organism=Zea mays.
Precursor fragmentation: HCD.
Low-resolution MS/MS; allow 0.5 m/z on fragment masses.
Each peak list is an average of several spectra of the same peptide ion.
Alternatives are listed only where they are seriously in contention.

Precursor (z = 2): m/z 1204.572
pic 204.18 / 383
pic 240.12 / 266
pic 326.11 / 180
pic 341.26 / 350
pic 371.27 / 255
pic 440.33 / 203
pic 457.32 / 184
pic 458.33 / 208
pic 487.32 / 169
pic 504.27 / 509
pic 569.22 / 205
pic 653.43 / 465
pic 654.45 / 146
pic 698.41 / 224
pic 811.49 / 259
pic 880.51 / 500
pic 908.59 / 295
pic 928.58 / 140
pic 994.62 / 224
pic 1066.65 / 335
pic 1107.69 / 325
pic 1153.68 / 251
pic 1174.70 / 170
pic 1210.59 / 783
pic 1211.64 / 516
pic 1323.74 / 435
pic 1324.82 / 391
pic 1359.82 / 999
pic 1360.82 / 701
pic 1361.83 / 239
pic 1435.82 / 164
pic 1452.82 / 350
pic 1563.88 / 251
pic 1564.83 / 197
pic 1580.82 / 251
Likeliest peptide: NNDLEELQELGSGTFGTVYHGK
P(correct): 99%
PTMs: none
Monoisotopic mass: 2407.1292 Da
Bonds covered: 11 of 21
Order not shown by the fragments: N1-L4, E5-L7, G13-T14, F15-V18, G21-K22
Peak assignments: 204.18 y_2 | 326.11 b_3-H2O | 341.26 y_3 | 440.33 b_4-NH3 | 457.32 b_4 | 487.32 y_4-NH3 | 504.27 y_4 | 569.22 b_5-NH3 | 653.43 y_13-H2O++ | 698.41 b_6-NH3 | 811.49 b_7-NH3 | 908.59 y_8 | 928.58 a_8 | 1066.65 y_10 | 1153.68 y_11 | 1210.59 y_12 | 1211.64 y_12 M+1 | 1323.74 y_13 | 1324.82 y_13 M+1 | 1435.82 y_14-NH3 | 1452.82 y_14 | 1563.88 y_15-NH3 | 1564.83 y_15-NH3 M+1 | 1580.82 y_15